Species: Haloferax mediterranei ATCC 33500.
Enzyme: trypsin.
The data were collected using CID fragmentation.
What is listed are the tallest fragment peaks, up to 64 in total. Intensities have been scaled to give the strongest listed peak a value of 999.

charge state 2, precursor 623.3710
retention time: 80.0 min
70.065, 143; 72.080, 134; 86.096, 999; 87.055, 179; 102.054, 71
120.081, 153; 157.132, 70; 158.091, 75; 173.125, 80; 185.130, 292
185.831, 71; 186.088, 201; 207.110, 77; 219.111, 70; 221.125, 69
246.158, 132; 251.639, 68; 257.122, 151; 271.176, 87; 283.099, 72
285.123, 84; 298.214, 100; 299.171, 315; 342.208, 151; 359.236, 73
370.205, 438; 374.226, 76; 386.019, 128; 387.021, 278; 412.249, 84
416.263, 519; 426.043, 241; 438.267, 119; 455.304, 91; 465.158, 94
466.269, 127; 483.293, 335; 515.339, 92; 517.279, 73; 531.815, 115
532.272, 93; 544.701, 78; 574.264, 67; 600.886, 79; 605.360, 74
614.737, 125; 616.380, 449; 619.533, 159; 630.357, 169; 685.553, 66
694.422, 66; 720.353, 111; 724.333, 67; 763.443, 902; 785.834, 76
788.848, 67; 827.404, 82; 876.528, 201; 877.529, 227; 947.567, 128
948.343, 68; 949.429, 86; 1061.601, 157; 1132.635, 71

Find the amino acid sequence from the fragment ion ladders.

The precursor m/z of 623.3710 at charge 2+ translates to a neutral mass of 1244.727 Da.

The y ions, taken from the C-terminus, build up from water plus a proton (19.018):
y2 246.158: +227.140 = possibly A + R, or L/I + N, or Q + V
y3 359.236: +113.078 = L/I
y4 416.263: +57.027 = G
y5 515.339: +99.076 = V
y6 616.380: +101.041 = T
y7 763.443: +147.063 = F
y8 876.528: +113.085 = L/I
y9 947.567: +71.039 = A
y10 1061.601: +114.034 = N
y11 1132.635: +71.034 = A
Gap between the last y ion and the whole peptide (MH+): 113.10 = L/I

b fragments, read from the N-terminus, starting with one proton (1.007):
b2 185.130: +184.123 = possibly A + L/I
b3 299.171: +114.041 = N
b4 370.205: +71.034 = A
b5 483.293: +113.088 = L/I
b6 630.357: +147.064 = F

That gives LANALFTVGL{227.140}; these steps do not settle the rest. Read L as L or I.

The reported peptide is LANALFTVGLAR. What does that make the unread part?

227.140 Da is AR, whose residues add up to 227.138.
The peptide's calculated mass is 1244.724 Da.

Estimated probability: 99%
Fragment matches:
246.158  y2
359.236  y3
416.263  y4
515.339  y5
616.380  y6
763.443  y7
876.528  y8
947.567  y9
1061.601  y10
1132.635  y11
185.130  b2
299.171  b3
370.205  b4
483.293  b5
630.357  b6
158.091  y1-NH3
342.208  y3-NH3
466.269  b5-NH3
157.132  a2
271.176  a3
186.088  int(AN)
257.122  int(ANA)
72.080  V immonium
86.096  L/I immonium
87.055  N immonium
120.081  F immonium